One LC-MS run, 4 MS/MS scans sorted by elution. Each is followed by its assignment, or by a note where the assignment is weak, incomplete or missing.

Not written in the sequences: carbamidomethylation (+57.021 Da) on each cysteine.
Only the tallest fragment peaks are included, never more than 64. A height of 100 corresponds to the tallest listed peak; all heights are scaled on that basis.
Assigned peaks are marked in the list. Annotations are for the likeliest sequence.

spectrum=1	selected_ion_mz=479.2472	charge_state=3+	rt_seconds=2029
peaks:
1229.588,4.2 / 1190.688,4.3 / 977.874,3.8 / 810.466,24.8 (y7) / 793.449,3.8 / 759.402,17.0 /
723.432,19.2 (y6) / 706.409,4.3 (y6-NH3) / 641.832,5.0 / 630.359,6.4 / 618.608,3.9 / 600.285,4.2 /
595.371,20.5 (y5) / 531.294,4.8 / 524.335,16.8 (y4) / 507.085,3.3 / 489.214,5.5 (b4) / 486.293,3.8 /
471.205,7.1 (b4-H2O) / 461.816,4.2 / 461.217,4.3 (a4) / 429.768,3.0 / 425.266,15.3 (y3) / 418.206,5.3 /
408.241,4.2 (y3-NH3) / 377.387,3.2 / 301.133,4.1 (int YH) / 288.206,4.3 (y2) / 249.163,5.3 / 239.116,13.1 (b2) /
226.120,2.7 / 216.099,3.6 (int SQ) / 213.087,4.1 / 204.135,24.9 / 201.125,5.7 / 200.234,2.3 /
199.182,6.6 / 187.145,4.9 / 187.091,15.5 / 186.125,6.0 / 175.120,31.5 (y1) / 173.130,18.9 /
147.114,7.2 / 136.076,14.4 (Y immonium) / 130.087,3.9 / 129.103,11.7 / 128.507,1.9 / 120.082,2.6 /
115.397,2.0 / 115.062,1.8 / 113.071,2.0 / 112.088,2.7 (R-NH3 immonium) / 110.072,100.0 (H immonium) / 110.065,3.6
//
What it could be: {"HTSYHSQAVHIR": "confident"}

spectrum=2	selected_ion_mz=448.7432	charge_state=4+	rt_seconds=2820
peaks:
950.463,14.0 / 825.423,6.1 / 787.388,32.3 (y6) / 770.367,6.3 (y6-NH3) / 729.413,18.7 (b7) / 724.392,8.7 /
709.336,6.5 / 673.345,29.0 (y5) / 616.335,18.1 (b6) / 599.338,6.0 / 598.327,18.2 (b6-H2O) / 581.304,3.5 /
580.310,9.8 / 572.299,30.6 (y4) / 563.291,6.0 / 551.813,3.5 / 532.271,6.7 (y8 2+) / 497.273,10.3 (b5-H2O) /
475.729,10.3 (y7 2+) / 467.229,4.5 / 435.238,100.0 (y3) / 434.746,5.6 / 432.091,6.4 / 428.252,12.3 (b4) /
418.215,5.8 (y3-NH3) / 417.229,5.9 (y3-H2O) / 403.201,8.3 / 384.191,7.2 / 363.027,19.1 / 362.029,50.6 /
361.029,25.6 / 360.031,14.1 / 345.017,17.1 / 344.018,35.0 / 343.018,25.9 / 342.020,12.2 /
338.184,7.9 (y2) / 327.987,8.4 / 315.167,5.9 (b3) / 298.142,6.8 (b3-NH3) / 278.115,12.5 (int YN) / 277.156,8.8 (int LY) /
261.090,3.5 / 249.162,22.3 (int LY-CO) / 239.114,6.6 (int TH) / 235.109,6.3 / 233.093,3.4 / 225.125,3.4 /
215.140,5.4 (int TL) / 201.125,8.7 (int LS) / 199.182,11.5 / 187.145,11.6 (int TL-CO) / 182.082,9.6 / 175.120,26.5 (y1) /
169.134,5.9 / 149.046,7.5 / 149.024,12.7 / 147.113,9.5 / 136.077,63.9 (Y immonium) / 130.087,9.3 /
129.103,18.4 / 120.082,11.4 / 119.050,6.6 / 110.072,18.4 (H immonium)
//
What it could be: {"KGELSTLLYNTHPYR": "confident"}

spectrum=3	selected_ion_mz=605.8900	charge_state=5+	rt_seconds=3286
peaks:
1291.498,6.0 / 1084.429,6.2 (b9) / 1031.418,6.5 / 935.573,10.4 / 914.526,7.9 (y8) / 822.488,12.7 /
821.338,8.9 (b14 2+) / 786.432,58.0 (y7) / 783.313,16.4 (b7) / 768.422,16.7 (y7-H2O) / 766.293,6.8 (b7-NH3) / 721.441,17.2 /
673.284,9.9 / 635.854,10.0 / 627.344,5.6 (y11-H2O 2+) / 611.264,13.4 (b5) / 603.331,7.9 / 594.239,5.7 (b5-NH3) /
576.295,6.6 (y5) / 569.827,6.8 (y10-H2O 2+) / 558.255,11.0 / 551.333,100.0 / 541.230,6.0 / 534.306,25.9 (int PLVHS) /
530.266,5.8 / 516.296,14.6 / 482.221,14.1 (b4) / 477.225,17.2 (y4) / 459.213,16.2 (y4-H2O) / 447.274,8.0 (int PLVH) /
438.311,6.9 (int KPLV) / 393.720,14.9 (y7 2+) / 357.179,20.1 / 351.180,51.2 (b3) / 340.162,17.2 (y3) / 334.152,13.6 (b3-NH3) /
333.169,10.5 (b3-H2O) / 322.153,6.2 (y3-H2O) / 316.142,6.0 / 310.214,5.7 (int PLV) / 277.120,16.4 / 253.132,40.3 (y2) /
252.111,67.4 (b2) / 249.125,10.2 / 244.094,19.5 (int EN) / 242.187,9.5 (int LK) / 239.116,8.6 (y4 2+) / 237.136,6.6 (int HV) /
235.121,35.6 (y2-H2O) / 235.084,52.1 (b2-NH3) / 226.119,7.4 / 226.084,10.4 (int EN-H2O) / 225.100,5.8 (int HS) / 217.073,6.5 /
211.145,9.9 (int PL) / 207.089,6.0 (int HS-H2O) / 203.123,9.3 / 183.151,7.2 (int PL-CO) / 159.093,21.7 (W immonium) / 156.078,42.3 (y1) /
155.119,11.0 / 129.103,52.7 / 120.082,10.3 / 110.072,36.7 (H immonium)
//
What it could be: {"NHVMEGDWDKAENDLN[+0.9840]ELKPLVHSPH": "possible", "NHVMEGDWDKAEN[+0.9840]DLNELKPLVHSPH": "possible", "NHVMEGDWDKAENDLNELKPLVHSPH via the M+1 peak": "unlikely"}

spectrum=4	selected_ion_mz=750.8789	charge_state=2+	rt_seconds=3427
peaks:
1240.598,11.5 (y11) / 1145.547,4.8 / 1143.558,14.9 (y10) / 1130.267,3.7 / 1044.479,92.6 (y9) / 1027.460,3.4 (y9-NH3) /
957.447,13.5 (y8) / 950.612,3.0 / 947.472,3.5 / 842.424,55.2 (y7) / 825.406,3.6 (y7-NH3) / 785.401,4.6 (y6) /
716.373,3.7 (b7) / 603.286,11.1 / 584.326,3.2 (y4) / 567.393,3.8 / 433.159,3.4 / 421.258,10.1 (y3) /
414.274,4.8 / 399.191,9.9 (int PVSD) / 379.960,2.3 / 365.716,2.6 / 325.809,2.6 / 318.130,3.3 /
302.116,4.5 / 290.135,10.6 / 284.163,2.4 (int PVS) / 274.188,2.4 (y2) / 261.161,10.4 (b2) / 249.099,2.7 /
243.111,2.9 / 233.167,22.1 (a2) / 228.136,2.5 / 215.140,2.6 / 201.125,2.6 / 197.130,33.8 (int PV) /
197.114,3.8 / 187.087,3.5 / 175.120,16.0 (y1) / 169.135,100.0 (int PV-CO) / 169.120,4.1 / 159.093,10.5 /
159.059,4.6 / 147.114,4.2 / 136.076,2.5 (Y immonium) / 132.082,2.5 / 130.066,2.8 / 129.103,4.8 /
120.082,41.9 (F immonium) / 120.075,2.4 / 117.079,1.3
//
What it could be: {"LFPVSDGSNYFVR": "confident"}

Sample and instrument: The sample was taken from Homo sapiens. Fragmented by HCD.